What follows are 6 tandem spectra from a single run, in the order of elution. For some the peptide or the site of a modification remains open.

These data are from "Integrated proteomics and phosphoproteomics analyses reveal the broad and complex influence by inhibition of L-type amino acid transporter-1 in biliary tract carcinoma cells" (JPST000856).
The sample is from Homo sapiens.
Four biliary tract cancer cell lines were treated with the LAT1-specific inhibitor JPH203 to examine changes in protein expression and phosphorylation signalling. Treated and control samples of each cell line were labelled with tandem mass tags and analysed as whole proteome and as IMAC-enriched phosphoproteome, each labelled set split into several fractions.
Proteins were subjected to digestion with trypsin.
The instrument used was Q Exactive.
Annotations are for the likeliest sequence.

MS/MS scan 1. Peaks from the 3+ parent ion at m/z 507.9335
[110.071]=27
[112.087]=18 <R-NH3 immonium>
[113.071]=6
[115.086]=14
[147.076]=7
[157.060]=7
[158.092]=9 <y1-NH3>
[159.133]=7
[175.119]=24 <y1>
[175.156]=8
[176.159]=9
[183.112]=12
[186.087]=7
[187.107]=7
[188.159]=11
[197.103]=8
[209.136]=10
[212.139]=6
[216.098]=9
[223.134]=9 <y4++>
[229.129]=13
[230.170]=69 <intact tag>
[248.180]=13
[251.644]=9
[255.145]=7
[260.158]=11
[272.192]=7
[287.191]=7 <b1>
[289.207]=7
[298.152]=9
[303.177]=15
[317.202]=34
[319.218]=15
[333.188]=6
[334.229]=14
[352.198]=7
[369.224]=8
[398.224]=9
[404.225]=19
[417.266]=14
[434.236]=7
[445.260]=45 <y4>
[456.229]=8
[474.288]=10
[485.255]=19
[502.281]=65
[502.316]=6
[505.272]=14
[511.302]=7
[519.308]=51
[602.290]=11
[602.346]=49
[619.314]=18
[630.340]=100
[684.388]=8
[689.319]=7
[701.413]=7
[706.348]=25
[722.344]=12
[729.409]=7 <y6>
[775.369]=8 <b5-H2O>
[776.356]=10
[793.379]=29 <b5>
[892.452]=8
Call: (tmt)-GDPIT(ph)RQGRGR 50%; other 50%
Precursor neutral mass: 1520.779 Da

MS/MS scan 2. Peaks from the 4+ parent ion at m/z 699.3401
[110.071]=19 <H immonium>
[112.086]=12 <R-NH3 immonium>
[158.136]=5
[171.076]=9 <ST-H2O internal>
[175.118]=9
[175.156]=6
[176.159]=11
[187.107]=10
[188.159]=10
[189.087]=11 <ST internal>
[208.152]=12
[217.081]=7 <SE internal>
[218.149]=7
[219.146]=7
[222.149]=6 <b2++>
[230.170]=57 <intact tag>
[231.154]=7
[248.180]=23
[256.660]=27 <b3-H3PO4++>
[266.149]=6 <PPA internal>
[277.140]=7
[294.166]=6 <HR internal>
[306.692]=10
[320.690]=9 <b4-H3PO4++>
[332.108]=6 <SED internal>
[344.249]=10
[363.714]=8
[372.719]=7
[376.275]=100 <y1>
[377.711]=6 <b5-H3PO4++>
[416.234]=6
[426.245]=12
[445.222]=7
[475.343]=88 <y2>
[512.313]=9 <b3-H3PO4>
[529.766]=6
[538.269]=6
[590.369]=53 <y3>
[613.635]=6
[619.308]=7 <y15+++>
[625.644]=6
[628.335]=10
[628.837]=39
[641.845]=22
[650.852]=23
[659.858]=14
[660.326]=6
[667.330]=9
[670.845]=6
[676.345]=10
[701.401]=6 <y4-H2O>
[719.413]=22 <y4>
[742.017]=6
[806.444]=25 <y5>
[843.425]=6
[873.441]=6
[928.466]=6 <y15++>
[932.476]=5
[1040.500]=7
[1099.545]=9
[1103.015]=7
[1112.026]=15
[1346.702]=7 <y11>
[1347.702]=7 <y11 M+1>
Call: (tmt)-RGS(ph)QNSSEHRPPASSTSEDVK(tmt) 90%
PTMs: a TMT 6/10/11-plex tag on the N-terminus, phosphorylation on S3 and a TMT 6/10/11-plex tag on K21
Bond coverage: 8 of 20
Precursor neutral mass: 2793.331 Da

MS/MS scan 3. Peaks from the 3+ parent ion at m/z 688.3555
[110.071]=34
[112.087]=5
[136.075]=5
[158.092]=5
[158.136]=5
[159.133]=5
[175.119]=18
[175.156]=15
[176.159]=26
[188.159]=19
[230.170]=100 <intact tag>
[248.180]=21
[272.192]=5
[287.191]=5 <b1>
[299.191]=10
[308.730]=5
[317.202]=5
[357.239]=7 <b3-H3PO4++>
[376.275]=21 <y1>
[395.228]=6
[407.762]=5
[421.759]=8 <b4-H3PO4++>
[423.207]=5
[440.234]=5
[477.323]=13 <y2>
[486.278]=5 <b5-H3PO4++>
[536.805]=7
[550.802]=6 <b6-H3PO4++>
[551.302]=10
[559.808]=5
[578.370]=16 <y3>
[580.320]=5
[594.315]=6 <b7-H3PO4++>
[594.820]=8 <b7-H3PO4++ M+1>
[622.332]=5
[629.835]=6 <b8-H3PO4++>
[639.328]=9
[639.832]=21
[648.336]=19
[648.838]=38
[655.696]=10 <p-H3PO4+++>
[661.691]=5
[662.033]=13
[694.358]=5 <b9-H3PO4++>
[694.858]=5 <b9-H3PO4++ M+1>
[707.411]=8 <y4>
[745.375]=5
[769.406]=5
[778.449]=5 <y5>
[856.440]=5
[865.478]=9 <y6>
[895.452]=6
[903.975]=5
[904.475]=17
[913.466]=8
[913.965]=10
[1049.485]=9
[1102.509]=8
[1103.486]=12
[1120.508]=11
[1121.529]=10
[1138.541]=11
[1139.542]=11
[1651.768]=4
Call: (tmt)-GK(tmt)S(ph)EEESAETTK(tmt) 99%
PTMs: a TMT 6/10/11-plex tag on the N-terminus, a TMT 6/10/11-plex tag on K2, phosphorylation on S3 and a TMT 6/10/11-plex tag on K12
Bond coverage: 7 of 11
Precursor neutral mass: 2062.045 Da

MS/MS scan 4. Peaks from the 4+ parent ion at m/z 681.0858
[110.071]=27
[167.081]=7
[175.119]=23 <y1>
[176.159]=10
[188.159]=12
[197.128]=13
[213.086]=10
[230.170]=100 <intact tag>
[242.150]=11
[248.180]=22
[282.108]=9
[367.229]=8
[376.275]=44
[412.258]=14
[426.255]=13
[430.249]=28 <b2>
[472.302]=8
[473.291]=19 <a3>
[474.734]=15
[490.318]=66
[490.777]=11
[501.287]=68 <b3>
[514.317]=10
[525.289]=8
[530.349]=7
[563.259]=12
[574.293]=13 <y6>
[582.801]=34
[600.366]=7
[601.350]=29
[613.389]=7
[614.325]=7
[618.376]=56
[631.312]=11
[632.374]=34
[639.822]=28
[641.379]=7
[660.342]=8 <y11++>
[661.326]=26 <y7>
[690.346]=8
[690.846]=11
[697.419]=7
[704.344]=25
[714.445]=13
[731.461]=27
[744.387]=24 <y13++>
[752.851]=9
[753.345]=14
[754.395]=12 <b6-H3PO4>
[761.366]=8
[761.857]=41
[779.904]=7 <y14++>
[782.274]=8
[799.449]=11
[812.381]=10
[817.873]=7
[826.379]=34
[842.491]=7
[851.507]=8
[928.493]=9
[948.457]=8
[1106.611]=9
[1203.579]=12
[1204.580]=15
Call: (tmt)-AEAPSS(ph)PDVAPAGK(tmt)EDSPSASGR 70%; (tmt)-AEAPS(ph)SPDVAPAGK(tmt)EDSPSASGR 20%
The peaks do not settle the modification site.
Precursor neutral mass: 2720.314 Da
Looks chimeric with: (tmt)-RVTQHES(ph)DNENEIQIQNK(tmt), charge 4, m/z 680.84; its peaks: y1 376.28, y2 490.32, y3 618.38, b4 714.45, y4 731.46, b5 851.51

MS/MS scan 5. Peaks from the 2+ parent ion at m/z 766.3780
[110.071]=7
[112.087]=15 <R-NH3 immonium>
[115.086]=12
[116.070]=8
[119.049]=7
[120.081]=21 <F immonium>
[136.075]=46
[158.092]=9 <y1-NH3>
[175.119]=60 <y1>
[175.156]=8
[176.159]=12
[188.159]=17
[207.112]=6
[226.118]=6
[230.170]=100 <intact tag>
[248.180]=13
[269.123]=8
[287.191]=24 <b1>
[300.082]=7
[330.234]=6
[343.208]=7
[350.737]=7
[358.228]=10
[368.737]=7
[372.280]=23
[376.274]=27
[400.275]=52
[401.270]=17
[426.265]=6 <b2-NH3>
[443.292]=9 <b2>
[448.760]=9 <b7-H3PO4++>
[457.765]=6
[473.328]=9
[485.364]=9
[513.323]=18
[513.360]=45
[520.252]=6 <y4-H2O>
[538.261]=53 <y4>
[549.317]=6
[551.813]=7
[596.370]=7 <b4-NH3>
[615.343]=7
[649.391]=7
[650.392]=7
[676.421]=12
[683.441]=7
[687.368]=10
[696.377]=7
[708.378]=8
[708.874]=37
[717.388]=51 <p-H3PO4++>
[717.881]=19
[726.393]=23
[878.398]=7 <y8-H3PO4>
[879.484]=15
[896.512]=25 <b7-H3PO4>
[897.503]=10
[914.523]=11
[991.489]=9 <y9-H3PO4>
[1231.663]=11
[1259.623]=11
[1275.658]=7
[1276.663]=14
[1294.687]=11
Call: (tmt)-GRLGS(ph)VDSFER 80%; (tmt)-GRLGSVDS(ph)FER 20%
The peaks do not settle the modification site.
Precursor neutral mass: 1530.741 Da

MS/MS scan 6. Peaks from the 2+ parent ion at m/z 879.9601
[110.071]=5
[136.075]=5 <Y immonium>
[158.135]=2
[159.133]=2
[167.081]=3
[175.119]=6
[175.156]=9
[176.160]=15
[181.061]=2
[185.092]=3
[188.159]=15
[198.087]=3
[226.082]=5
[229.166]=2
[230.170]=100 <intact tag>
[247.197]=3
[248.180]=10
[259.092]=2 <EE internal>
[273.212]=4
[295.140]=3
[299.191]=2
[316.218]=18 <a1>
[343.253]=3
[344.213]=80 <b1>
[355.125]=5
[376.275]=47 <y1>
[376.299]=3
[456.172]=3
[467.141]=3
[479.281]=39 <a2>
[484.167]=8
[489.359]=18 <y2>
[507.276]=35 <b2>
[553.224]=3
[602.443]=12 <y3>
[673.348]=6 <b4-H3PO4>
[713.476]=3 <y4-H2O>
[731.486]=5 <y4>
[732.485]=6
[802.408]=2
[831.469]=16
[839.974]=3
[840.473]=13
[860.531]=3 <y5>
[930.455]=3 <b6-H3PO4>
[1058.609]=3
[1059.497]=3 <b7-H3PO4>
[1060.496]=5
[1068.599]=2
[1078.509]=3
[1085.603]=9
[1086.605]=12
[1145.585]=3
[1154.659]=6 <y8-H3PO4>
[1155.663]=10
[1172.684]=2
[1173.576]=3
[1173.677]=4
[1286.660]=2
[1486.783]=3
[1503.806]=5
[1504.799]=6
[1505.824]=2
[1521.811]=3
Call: (tmt)-NYPS(ph)QEELIK(tmt) 99%
PTMs: a TMT 6/10/11-plex tag on the N-terminus, phosphorylation on S4 and a TMT 6/10/11-plex tag on K10
Bond coverage: 7 of 9
Precursor neutral mass: 1757.906 Da